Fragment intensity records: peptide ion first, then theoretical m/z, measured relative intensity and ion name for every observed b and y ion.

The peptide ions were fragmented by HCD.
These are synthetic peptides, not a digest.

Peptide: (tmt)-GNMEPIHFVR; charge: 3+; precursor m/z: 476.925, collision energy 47
• 401.235 -- 100 = b2
• 175.119 -- 28 = y1
• 532.275 -- 28 = b3
• 421.256 -- 20 = y3
• 287.192 -- 17 = b1
• 558.315 -- 16 = y4
• 661.318 -- 16 = b4
• 274.187 -- 9 = y2
• 279.661 -- 7 = y4++
• 768.452 -- 4 = y6
• 671.399 -- 3 = y5
• 758.370 -- 2 = b5

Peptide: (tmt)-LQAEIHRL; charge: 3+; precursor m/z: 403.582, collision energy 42
• 343.254 -- 100 = b1
• 471.313 -- 93 = b2
• 425.262 -- 76 = y3
• 542.350 -- 26 = b3
• 288.203 -- 23 = y2
• 538.346 -- 22 = y4
• 213.135 -- 16 = y3++
• 671.393 -- 9 = b4
• 667.389 -- 7 = y5
• 738.426 -- 3 = y6
• 132.102 -- 1 = y1
• 269.677 -- 1 = y4++

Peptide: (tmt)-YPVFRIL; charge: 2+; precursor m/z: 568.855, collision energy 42
• 393.234 -- 100 = b1
• 589.355 -- 73 = b3
• 744.477 -- 60 = y6
• 446.766 -- 26 = b5++
• 736.423 -- 18 = b4
• 490.286 -- 17 = b2
• 245.186 -- 9 = y2
• 548.355 -- 9 = y4
• 132.102 -- 6 = y1
• 401.287 -- 6 = y3
• 647.424 -- 5 = y5
• 372.742 -- 2 = y6++
• 503.308 -- 2 = b6++

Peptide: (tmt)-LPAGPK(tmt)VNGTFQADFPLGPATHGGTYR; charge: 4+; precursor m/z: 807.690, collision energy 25
• 928.028 -- 100 = b14++
• 1001.562 -- 100 = b15++
• 613.817 -- 64 = y12++
• 687.352 -- 43 = y13++
• 959.469 -- 43 = y9
• 1016.491 -- 36 = y10
• 480.238 -- 29 = y9++
• 508.749 -- 29 = y10++
• 1226.628 -- 29 = y12
• 1106.630 -- 21 = b17++
• 1135.141 -- 21 = b18++
• 343.254 -- 14 = b1
• 697.432 -- 14 = b10++
• 770.966 -- 14 = b11++
• 834.995 -- 14 = b12++
• 962.501 -- 14 = y26+++
• 1129.575 -- 14 = y11
• 553.273 -- 7 = y5
• 561.376 -- 7 = b7++
• 690.332 -- 7 = y6

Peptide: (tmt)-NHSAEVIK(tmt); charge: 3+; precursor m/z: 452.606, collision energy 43
• 376.276 -- 100 = y1
• 344.213 -- 88 = b1
• 241.140 -- 83 = b2++
• 489.360 -- 77 = y2
• 284.656 -- 65 = b3++
• 481.272 -- 44 = b2
• 588.428 -- 20 = y3
• 320.174 -- 18 = b4++
• 384.696 -- 16 = b5++
• 568.304 -- 15 = b3
• 768.384 -- 15 = b5
• 639.341 -- 8 = b4
• 717.471 -- 8 = y4

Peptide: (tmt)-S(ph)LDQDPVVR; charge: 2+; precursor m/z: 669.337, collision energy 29
• 470.309 -- 100 = y4
• 868.365 -- 24 = b5
• 175.119 -- 13 = y1
• 625.280 -- 9 = b3
• 713.394 -- 9 = y6
• 397.169 -- 5 = b1
• 274.187 -- 2 = y2
• 753.338 -- 2 = b4
• 941.505 -- 2 = y8
• 828.421 -- 1 = y7
• 1163.555 -- 1 = b8

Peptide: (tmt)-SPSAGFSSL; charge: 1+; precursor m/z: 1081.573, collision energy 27
• 765.378 -- 100 = y8
• 317.202 -- 59 = b1
• 776.414 -- 49 = b6
• 572.324 -- 39 = b4
• 863.446 -- 35 = b7
• 950.478 -- 28 = b8
• 629.346 -- 25 = b5
• 501.287 -- 20 = b3
• 581.293 -- 3 = y6
• 414.255 -- 1 = b2
• 510.256 -- 1 = y5
• 668.325 -- 1 = y7

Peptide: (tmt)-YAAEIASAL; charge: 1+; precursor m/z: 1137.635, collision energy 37
• 664.350 -- 100 = b4
• 393.234 -- 54 = b1
• 464.271 -- 53 = b2
• 535.308 -- 47 = b3
• 777.434 -- 23 = b5
• 848.472 -- 13 = b6
• 935.504 -- 5 = b7
• 203.139 -- 1 = y2

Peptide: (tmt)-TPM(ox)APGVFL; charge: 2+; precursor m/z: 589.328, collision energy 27
• 899.486 -- 100 = b7
• 279.170 -- 80 = y2
• 646.343 -- 72 = b4
• 800.417 -- 29 = b6
• 532.313 -- 22 = y5
• 575.306 -- 10 = b3
• 1046.554 -- 5 = b8
• 331.218 -- 4 = b1
• 132.102 -- 3 = y1
• 603.350 -- 2 = y6
• 378.239 -- 1 = y3

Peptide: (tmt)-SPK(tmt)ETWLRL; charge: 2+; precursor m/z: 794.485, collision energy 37
• 317.202 -- 100 = b1
• 636.387 -- 78 = y8++
• 1271.767 -- 65 = y8
• 728.937 -- 56 = b8++
• 688.414 -- 53 = y5
• 594.345 -- 52 = b6++
• 650.887 -- 37 = b7++
• 900.555 -- 28 = b4
• 501.305 -- 21 = b5++
• 1300.767 -- 21 = b7
• 288.203 -- 17 = y2
• 450.781 -- 16 = b4++
• 587.366 -- 13 = y4
• 1001.603 -- 13 = b5
• 771.513 -- 11 = b3
• 401.287 -- 10 = y3
• 817.457 -- 8 = y6
• 1187.682 -- 6 = b6

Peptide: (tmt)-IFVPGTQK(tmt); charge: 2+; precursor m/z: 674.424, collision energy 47
• 343.254 -- 100 = b1
• 490.323 -- 75 = b2
• 759.456 -- 33 = y5
• 376.276 -- 27 = y1
• 589.391 -- 13 = b3
• 504.334 -- 10 = y2
• 662.403 -- 9 = y4
• 605.382 -- 7 = y3
• 858.525 -- 2 = y6
• 743.465 -- 1 = b5
• 1005.593 -- 1 = y7

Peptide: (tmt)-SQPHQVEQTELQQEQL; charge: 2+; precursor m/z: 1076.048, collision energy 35
• 697.349 -- 100 = b10++
• 807.431 -- 98 = b5
• 445.261 -- 88 = b2
• 679.372 -- 74 = b4
• 582.304 -- 70 = b8++
• 906.500 -- 55 = b6
• 1035.542 -- 45 = b7
• 753.891 -- 38 = b11++
• 632.828 -- 30 = b9++
• 1393.691 -- 26 = b10
• 1163.601 -- 25 = b8
• 317.202 -- 21 = b1
• 817.920 -- 17 = b12++
• 260.160 -- 12 = y2
• 1264.648 -- 11 = b9
• 1506.775 -- 10 = b11
• 542.314 -- 8 = b3
• 132.102 -- 5 = y1
• 517.262 -- 4 = y4
• 881.950 -- 4 = b13++
• 1634.834 -- 4 = b12
• 645.320 -- 3 = y5
• 389.203 -- 2 = y3